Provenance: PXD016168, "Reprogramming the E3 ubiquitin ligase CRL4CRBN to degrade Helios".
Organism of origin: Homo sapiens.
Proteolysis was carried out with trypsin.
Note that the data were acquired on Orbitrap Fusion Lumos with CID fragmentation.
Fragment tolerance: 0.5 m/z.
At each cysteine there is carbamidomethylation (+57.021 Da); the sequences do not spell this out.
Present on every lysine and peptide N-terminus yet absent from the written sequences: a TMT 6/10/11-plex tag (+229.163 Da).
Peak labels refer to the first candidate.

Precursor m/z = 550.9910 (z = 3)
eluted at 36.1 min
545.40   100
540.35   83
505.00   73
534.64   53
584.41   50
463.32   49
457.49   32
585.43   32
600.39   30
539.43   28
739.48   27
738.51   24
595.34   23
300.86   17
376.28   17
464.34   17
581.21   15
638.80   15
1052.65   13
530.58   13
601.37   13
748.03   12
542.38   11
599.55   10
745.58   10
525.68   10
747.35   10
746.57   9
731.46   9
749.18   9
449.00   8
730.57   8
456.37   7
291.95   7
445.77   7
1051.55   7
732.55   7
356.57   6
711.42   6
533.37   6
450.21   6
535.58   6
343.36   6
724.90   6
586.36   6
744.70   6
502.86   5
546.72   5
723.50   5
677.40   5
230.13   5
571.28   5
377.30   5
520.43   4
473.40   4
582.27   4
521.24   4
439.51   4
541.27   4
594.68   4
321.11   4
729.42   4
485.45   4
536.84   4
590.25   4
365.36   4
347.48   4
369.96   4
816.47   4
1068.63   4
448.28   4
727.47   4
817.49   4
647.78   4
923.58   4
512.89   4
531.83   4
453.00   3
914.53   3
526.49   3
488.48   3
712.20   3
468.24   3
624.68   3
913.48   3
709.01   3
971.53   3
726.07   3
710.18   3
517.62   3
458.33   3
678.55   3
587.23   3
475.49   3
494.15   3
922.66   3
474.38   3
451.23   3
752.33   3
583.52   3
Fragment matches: y1 +K at 376.28, y2 +S at 463.32, y3 +H at 600.39, y3(2+) at 300.86, y4 +E at 729.42, y5 +S at 816.47, y6 +P at 913.48, y6(2+) at 457.49, y8(2+) +PG at 534.64, b1 +L at 343.36, b2 +L at 456.37, b3 +Q at 584.41, b5 +PG at 738.51, b7 +PS at 922.66, b8 +E at 1051.55, b10(2+) +HS at 638.80, y4-18 at 711.42, precursor-18(3+) at 545.40, y1 M+1 at 377.30, y2 M+1 at 464.34, y3 M+1 at 601.37
Best match: LLQPGPSEHSK, high
Chemical formula: C68[13C]8H125N17[15N]2O21; Calculated monoisotopic mass: 1649.9507 Da; Matched intensity: 41%; Bond coverage: 9 of 10; From protein: 2-5A-dependent ribonuclease (RNASEL, Q05823); Species: Homo sapiens; Observed mass: 1649.951 Da; Residues the ladder does not order: P4-G5